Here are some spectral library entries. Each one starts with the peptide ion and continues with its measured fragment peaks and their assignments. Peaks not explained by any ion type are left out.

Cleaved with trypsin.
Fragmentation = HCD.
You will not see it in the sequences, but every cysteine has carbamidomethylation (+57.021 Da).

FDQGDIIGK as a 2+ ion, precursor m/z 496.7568
BEGIN PEAKS
147.113 : 408 y1
186.123 : 192 y2-H2O
187.107 : 59 y2-NH3
204.134 : 999 y2
235.108 : 575 a2
263.103 : 315 b2
286.140 : 380 int. GDI
301.114 : 252 int. DQG
317.219 : 695 y3
356.703 : 95 y7-H2O++
414.198 : 90 int. QGDI
416.141 : 259 int. DQGD
430.304 : 211 y4
545.332 : 84 y5
602.352 : 739 y6
712.398 : 161 y7-H2O
713.381 : 610 y7-NH3
730.404 : 350 y7
845.436 : 576 y8
END PEAKS
Assignment confidence: 99%